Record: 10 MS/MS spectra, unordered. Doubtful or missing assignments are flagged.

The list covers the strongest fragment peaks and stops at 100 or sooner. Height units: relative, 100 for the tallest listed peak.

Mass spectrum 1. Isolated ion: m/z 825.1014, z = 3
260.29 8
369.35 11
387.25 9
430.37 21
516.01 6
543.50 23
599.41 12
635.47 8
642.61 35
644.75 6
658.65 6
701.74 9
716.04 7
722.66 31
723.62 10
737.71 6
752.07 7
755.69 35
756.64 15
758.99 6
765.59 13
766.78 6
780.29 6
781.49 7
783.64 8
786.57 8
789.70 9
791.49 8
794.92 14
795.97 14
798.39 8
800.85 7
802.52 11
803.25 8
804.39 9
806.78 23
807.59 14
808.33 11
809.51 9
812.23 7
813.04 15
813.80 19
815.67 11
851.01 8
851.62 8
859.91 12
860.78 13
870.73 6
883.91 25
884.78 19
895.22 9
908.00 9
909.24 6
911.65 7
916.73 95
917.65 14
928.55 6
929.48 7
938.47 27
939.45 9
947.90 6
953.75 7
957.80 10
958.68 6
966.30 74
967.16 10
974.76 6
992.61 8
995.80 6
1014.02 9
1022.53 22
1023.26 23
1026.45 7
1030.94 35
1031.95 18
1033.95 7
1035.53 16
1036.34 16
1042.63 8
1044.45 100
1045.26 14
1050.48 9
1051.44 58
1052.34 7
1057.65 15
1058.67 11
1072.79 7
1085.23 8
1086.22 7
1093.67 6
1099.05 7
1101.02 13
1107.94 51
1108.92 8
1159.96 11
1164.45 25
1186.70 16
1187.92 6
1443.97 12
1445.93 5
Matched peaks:
260.29  y2+
430.37  y4+
543.50  y5+
642.61  y6+
755.69  y7+
1030.94  y9+
516.01  y9++
1159.96  y10+
644.75  y11++
701.74  y12++
752.07  y13++
802.52  y14++
938.47  y17++
995.80  y18++
1044.45  y19++
1101.02  y20++
387.25  b4+
599.41  b6+
783.64  b8+
1186.70  b12+
722.66  b14++
795.97  b15++
859.91  b16++
916.73  b17++
966.30  b18++
1022.53  b19++
1051.44  b20++
1107.94  b21++
1164.45  b22++
737.71  y7-H2O+
635.47  y11-H2O++
369.35  b4-H2O+
851.01  b16-H2O++
756.64  y7+ iso1
1031.95  y9+ iso1
Best hit: N(deam)GTLPDPSSTTNQEFQIVLGILK
Confidence in the match: strong
Close rivals: NGTLPDPSSTTN(deam)QEFQIVLGILK (very weak)
Mods: deamidation on N1
Precursor mass error: +3.1 ppm
Cleavages seen: 19 of 22
Order taken from the database: N1-T3, P7-S8

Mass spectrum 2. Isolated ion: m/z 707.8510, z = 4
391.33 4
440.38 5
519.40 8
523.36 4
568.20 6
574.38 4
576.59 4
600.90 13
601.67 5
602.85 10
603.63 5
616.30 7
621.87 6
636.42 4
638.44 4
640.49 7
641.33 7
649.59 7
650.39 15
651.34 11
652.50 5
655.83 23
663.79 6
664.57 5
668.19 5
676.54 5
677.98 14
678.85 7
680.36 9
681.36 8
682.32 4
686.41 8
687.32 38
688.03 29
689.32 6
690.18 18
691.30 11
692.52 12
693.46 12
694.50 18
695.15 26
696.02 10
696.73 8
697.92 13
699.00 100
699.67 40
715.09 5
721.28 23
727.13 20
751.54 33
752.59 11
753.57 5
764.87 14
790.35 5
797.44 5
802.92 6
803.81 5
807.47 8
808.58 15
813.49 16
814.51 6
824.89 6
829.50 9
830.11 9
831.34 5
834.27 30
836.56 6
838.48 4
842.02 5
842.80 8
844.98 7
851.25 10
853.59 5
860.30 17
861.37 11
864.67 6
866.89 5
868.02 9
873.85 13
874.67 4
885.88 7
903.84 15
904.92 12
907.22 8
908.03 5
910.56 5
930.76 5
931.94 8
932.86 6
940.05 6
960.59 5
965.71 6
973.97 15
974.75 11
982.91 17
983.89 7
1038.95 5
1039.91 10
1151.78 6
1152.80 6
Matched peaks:
391.33  y3+
519.40  y4+
650.39  y5+
751.54  y6+
860.30  b15++
903.84  b16++
931.94  b17++
727.13  y13++ or b20+++
752.59  y6+ iso1
Best hit: MQKPILLIHGEDDNNSGTLTMQSER picked at isotope +1
Confidence in the match: strong
Close rivals: n/a
Mods: none
Cleavages seen: 7 of 24
Order taken from the database: M1-N15, T18-L19, S23-R25

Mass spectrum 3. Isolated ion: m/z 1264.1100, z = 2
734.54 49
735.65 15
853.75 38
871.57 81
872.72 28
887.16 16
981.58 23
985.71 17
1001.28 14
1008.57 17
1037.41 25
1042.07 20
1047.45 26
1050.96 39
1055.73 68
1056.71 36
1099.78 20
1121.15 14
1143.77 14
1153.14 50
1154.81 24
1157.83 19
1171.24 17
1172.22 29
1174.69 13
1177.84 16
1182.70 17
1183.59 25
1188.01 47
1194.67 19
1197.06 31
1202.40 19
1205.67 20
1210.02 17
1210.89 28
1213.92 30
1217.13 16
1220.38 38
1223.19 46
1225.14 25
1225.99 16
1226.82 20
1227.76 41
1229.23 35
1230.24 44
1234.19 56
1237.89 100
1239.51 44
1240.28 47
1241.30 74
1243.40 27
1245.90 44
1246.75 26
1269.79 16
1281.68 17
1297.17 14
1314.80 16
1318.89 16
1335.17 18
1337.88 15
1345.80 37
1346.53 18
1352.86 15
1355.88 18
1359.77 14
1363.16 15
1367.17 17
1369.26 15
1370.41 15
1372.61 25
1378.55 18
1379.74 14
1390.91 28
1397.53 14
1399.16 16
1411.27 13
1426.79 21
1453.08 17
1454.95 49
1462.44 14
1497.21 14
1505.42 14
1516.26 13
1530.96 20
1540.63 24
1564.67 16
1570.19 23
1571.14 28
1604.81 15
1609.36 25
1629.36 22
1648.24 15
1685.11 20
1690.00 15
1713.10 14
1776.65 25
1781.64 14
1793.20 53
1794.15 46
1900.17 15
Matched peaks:
734.54  y6+
871.57  y7+
1055.73  y9+
1154.81  y10+
1454.95  y13+
1900.17  y17+
1050.96  y19++
1157.83  y21++
735.65  y6+ iso1
872.72  y7+ iso1
1056.71  y9+ iso1
Best hit: LVVDEATNDDNSVVALHPETMEK picked at isotope +1
Confidence in the match: very strong
Close rivals: n/a
Mods: none
Cleavages seen: 8 of 22
Order taken from the database: L1-V2, V3-D4, E5-A6, T7-D10, N11-V13, A15-L16, P18-K23

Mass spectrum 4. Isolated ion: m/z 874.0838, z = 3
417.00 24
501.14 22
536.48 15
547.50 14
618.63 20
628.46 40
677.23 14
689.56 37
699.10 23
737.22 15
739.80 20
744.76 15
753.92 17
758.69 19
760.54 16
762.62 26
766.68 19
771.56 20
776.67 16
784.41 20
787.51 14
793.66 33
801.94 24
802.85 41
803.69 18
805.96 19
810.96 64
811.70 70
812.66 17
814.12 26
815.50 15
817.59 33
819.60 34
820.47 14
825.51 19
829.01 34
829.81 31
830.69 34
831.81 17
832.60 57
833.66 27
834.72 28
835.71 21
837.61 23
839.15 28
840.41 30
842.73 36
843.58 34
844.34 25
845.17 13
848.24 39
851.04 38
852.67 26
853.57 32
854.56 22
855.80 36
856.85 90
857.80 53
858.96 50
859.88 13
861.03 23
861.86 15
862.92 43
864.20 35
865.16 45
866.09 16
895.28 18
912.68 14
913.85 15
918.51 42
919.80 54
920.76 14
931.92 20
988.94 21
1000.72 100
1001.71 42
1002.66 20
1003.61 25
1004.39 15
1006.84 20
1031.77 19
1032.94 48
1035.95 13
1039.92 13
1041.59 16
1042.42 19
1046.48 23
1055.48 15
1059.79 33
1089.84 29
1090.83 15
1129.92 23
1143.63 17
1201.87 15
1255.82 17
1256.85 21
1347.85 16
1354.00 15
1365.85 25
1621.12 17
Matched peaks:
832.60  y7+
417.00  y7++
1000.72  y9+
501.14  y9++
536.48  y10++
1255.82  y12+
628.46  y12++
814.12  y16++
1032.94  y21++
758.69  b9+
1365.85  b15+
1621.12  b18+
810.96  b18++
895.28  b20++
815.50  y7-NH3+
766.68  b17-H2O++
1006.84  b23-H2O++
833.66  y7+ iso1
1001.71  y9+ iso1
Best hit: ESGGLLSGGVHGQADPSAPAPGSEW(kyn)PR
Confidence in the match: very weak
Close rivals: n/a

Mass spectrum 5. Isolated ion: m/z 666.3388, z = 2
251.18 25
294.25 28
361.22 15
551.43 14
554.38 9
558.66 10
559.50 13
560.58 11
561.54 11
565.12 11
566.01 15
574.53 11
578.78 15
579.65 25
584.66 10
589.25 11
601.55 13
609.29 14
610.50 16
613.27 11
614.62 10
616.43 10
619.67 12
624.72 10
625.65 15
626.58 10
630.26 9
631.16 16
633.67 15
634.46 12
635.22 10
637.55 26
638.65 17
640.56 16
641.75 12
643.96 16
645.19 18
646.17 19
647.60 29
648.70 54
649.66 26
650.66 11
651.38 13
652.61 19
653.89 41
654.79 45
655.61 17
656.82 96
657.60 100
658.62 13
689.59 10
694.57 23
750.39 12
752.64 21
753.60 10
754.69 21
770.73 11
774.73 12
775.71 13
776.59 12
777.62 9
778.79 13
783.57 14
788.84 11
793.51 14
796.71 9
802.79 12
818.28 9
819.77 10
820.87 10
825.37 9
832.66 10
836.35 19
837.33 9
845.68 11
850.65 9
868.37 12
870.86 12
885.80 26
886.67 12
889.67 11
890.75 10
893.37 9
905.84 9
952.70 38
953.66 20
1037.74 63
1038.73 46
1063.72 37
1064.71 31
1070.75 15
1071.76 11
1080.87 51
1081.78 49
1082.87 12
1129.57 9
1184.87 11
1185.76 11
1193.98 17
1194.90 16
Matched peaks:
294.25  y2+
637.55  y5+
752.64  y6+
952.70  y8+
1080.87  y9+
1193.98  y10+
251.18  b2+
579.65  b5+
694.57  b6+
793.51  b7+
1037.74  b9+
1184.87  b10+
561.54  b5-H2O+
775.71  b7-H2O+
656.82  precursor-H2O++
753.60  y6+ iso1
953.66  y8+ iso1
1038.73  b9+ iso1
Best hit: HLQSLDVEDFK picked at isotope +1
Confidence in the match: very strong
Close rivals: n/a
Mods: none
Cleavages seen: 8 of 10
Order taken from the database: S4-L5, E8-D9

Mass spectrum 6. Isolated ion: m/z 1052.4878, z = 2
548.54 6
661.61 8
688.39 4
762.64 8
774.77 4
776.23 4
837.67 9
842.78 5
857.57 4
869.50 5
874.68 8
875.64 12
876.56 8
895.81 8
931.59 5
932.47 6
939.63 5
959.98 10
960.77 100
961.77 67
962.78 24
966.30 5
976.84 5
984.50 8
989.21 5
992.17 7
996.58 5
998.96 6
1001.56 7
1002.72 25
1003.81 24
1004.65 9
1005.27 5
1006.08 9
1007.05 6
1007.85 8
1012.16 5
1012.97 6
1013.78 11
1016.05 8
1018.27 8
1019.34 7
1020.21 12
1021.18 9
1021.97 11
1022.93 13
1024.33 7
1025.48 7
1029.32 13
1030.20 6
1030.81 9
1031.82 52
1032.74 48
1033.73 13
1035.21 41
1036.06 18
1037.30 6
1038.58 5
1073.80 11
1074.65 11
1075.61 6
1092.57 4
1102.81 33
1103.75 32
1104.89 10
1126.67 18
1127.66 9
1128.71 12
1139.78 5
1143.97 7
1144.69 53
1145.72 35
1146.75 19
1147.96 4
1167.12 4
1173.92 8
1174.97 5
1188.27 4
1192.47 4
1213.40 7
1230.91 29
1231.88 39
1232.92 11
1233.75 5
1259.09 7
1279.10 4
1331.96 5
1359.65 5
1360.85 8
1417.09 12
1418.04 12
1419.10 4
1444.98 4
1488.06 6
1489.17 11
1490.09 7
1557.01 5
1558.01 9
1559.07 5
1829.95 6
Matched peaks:
548.54  y5+
661.61  y6+
762.64  y7+
960.77  y9+
1031.82  y10+
1102.81  y11+
1173.92  y12+
1230.91  y13+
1417.09  y15+
1488.06  y16+
837.67  y18++
688.39  b7+
874.68  b9+
931.59  b10+
1002.72  b11+
1144.69  b13+
1557.01  b17+
1829.95  b20+
1013.78  y10-H2O+
857.57  b9-NH3+
984.50  b11-H2O+
1126.67  b13-H2O+
961.77  y9+ iso1
1145.72  b13+ iso1
1174.97  y12+ iso1
1418.04  y15+ iso1
Best hit: DAEN(deam)GEAGEGAAAPTTLTTAQK
Confidence in the match: strong
Close rivals: n/a
Mods: deamidation on N4
Precursor mass error: +0.3 ppm
Cleavages seen: 12 of 21
Order taken from the database: D1-N4, G5-E6, G8-E9, P14-T15, T18-A20, Q21-K22

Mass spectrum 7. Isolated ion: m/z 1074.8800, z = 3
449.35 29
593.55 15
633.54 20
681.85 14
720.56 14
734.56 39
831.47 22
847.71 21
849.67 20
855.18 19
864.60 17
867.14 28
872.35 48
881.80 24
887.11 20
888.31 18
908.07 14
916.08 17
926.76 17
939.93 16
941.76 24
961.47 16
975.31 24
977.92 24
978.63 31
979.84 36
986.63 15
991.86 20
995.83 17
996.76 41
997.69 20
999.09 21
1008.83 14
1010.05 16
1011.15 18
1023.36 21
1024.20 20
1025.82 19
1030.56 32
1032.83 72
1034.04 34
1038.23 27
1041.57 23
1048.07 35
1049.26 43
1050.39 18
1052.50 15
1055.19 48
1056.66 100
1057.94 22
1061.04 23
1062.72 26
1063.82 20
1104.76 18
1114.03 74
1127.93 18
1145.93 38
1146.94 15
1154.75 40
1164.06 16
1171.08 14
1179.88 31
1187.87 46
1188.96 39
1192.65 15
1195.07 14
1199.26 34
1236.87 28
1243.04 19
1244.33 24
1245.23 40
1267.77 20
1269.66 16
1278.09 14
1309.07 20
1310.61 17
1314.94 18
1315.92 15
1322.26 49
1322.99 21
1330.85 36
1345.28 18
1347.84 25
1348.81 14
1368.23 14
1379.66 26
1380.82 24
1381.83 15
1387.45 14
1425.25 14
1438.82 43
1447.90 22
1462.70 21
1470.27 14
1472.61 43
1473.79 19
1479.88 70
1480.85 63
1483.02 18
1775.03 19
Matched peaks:
449.35  y4+
633.54  y6+
734.56  y7+
847.71  y8+
1032.83  y10+
1145.93  y11+
1447.90  y15+
872.35  y18++
1114.03  y23++
720.56  b6+
849.67  b7+
996.76  b8+
1479.88  b13+
1775.03  b16+
1330.85  b26++
1387.45  b27++
1127.93  y11-H2O+
1472.61  b29-H2O++
997.69  b8+ iso1
1146.94  y11+ iso1
1480.85  b13+ iso1
Best hit: ELLNSYEFPGDDVPVVSGSALNALTALTSNK picked at isotope +1
Confidence in the match: strong
Close rivals: n/a
Mods: none
Cleavages seen: 12 of 30
Order taken from the database: E1-Y6, P9-V13, P14-V16, S17-A20, N22-A23, T28-K31

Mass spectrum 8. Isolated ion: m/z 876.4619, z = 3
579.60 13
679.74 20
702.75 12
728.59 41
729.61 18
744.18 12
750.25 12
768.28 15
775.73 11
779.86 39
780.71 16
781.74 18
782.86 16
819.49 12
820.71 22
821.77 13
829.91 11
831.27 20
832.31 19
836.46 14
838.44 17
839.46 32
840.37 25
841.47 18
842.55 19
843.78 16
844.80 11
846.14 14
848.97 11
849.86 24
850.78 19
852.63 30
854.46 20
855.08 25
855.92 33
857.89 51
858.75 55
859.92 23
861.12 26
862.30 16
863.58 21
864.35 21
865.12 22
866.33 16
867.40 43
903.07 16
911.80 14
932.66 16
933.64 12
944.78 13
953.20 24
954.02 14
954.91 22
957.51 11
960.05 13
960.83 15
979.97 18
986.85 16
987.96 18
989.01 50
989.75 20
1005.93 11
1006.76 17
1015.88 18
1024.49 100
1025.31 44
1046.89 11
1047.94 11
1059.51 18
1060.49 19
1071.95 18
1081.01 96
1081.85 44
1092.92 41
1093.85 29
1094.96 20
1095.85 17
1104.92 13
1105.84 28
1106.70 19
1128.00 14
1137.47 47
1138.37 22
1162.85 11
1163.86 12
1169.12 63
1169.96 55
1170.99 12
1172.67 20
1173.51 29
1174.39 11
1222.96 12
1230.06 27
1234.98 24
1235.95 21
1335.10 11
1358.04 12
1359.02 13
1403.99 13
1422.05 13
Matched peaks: none
Best hit: unidentified

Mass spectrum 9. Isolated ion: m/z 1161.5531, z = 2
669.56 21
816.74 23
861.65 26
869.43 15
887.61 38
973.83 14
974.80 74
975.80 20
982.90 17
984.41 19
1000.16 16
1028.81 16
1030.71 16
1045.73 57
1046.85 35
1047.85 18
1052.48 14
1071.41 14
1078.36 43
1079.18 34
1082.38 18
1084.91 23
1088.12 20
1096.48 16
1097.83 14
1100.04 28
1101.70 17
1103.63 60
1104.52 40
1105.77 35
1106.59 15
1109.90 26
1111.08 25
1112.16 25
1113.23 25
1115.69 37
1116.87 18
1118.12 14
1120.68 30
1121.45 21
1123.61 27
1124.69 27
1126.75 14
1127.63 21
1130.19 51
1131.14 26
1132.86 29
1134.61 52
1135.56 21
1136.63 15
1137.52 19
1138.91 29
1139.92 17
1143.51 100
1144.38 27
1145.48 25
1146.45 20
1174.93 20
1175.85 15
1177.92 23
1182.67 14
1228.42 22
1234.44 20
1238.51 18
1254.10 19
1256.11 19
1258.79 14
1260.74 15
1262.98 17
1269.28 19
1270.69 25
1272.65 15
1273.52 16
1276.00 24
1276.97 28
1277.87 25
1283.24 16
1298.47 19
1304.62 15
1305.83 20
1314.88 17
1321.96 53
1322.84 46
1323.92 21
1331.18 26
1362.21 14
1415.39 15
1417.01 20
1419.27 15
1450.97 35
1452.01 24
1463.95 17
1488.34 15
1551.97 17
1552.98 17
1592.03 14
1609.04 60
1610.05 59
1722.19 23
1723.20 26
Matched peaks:
669.56  y6+
816.74  y7+
887.61  y8+
974.80  y9+
1045.73  y10+
1174.93  y11+
1321.96  y12+
1450.97  y13+
1551.97  y14+
1609.04  y15+
1722.19  y16+
1276.97  b11+
1258.79  b11-H2O+
1417.01  b13-H2O+
975.80  y9+ iso1
1046.85  y10+ iso1
1175.85  y11+ iso1
1277.87  b11+ iso1
1322.84  y12+ iso1
1452.01  y13+ iso1
1552.98  y14+ iso1
1610.05  y15+ iso1
1723.20  y16+ iso1
Best hit: ILEEDLGTEFEASAFNHGVDK picked at isotope +1
Confidence in the match: very strong
Close rivals: n/a
Mods: none
Cleavages seen: 11 of 20
Order taken from the database: I1-D5, N16-K21

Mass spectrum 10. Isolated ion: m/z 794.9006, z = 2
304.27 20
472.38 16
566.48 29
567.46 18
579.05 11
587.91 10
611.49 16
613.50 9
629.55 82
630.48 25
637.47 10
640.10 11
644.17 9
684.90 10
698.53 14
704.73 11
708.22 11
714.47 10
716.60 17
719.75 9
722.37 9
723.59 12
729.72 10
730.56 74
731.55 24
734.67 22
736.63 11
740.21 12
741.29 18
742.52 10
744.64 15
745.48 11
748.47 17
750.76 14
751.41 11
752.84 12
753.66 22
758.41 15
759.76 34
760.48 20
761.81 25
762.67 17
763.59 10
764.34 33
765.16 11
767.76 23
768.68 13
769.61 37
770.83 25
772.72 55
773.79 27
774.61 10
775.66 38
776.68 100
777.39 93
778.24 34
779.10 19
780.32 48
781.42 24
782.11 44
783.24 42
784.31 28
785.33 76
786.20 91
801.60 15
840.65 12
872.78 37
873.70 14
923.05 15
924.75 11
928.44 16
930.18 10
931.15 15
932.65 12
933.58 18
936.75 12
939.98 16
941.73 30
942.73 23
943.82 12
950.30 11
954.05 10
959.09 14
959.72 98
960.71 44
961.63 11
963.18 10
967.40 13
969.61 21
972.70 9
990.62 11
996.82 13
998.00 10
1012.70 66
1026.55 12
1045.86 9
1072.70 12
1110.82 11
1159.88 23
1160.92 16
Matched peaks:
730.56  y7+
801.60  y8+
872.78  y9+
959.72  y10+
1072.70  y11+
1159.88  y12+
716.60  b7+
698.53  b7-H2O+
769.61  b8-H2O+
840.65  b9-H2O+
611.49  b6-H2O+ or y6-H2O+
629.55  y6+ or b6+
785.33  precursor-H2O++
731.55  y7+ iso1
873.70  y9+ iso1
960.71  y10+ iso1
1160.92  y12+ iso1
Best hit: VDDVSISAATPANAEK picked at isotope +1
Confidence in the match: very strong
Close rivals: n/a
Mods: none
Cleavages seen: 6 of 15
Order taken from the database: V1-V4, T10-K16

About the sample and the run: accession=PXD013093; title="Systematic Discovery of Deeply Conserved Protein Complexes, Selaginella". This one is from Selaginella moellendorffii. Co-fractionation mass spectrometry of a native protein extract from the spike moss Selaginella moellendorffii to discover conserved protein complexes. One extract from green tissue was separated by size exclusion chromatography and by a triple-column ion exchange series, and each fraction was analysed by LC-MS/MS. The proteins had been digested by trypsin. Data were collected on Orbitrap Fusion Lumos. Expect fragment mass errors of up to 0.5 m/z.